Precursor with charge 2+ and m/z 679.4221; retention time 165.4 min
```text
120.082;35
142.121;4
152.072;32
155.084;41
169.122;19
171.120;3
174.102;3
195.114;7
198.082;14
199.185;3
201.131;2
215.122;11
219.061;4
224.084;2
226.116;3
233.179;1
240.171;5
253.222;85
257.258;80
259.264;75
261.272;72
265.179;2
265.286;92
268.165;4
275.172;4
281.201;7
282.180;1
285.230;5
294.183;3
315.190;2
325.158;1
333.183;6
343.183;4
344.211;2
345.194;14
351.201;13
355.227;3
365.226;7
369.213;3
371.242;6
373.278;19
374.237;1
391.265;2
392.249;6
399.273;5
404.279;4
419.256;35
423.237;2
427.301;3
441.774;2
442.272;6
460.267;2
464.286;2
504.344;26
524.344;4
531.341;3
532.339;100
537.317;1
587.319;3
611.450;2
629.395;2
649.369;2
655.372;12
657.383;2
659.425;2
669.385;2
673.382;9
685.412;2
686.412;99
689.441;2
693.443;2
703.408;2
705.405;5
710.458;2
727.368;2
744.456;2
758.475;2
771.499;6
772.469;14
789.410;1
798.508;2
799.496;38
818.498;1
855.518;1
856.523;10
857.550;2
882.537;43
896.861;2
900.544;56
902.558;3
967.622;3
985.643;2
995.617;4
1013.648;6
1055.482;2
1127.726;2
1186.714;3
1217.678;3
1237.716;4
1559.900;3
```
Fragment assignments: {"419.26": "b(1) +(tmtpro)-N", "532.34": "b(2) +I", "629.40": "b(3) +P", "686.41": "b(4) +G", "799.50": "b(5) +I", "900.54": "b(6) +T", "669.39": "b(4)-NH3", "882.54": "b(6)-H2O", "995.62": "b(7)-H2O", "391.27": "a(1)", "504.34": "a(2)", "771.50": "a(5)", "268.17": "internal IPG", "369.21": "internal PGIT"}
Peptide call: (tmtpro)-NIPGITLLNV
Confidence: 98%
Mods: a TMTpro tag on the N-terminus | Bonds covered: 6 of 9 | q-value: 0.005 | Observed mass: 1356.830 Da | Peptide ends: one end was not made by the enzyme

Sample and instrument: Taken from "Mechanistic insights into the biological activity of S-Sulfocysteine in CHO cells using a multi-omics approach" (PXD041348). This one is from Cricetulus griseus. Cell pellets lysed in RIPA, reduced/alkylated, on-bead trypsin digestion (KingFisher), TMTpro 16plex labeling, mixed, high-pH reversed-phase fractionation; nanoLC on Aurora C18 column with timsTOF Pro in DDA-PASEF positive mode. The sample: run type: fraction series; strain: CHO-K1 GS; material: cells; extract: tryptic peptides, high pH reversed-phase fraction; fraction: fraction 4. The digestion used trypsin. The spectra were recorded on timsTOF Pro.